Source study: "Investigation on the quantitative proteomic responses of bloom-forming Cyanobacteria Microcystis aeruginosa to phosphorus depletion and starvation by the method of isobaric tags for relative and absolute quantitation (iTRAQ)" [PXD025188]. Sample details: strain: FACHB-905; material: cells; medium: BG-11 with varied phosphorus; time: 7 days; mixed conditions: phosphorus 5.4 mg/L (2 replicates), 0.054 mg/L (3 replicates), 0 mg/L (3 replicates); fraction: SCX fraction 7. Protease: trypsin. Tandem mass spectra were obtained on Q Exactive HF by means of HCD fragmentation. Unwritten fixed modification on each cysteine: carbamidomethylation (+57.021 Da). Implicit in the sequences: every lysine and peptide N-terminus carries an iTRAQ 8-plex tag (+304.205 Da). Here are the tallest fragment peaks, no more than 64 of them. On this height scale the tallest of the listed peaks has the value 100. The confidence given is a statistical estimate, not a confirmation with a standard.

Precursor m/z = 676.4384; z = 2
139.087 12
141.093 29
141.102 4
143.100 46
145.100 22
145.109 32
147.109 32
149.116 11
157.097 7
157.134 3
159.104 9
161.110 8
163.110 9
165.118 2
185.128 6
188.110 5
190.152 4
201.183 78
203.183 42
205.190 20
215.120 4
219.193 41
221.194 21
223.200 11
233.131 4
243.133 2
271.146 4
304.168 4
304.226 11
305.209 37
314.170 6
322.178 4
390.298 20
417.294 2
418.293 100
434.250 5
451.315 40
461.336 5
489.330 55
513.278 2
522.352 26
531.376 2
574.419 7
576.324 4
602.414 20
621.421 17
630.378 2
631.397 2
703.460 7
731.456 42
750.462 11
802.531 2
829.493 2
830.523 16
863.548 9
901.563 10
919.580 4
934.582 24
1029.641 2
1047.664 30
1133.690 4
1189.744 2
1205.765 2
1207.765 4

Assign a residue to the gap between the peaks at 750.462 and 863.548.
Measured gap 113.086 versus residue mass 113.084: a match to leucine or isoleucine (L/I).

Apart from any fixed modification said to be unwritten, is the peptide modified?
No, none to report.

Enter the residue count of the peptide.
7 residues in total.

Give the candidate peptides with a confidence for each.
IALEVAK (very high)

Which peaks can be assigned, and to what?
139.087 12 ?
141.093 29 ?
141.102 4 ?
143.100 46 ?
145.100 22 ?
145.109 32 ?
147.109 32 ?
149.116 11 ?
157.097 7 ?
157.134 3 ?
159.104 9 ?
161.110 8 ?
163.110 9 ?
165.118 2 ?
185.128 6 ?
188.110 5 ?
190.152 4 ?
201.183 78 ?
203.183 42 ?
205.190 20 ?
215.120 4 ?
219.193 41 ?
221.194 21 ?
223.200 11 ?
233.131 4 ?
243.133 2 ?
271.146 4 ?
304.168 4 ?
304.226 11 ?
305.209 37 tag ion
314.170 6 int ALE
322.178 4 ?
390.298 20 a1
417.294 2 ?
418.293 100 b1
434.250 5 ?
451.315 40 y1
461.336 5 a2
489.330 55 b2
513.278 2 ?
522.352 26 y2
531.376 2 ?
574.419 7 a3
576.324 4 ?
602.414 20 b3
621.421 17 y3
630.378 2 ?
631.397 2 ?
703.460 7 a4
731.456 42 b4
750.462 11 y4
802.531 2 a5
829.493 2 ?
830.523 16 b5
863.548 9 y5
901.563 10 b6
919.580 4 ?
934.582 24 y6
1029.641 2 ?
1047.664 30 ?
1133.690 4 ?
1189.744 2 ?
1205.765 2 ?
1207.765 4 ?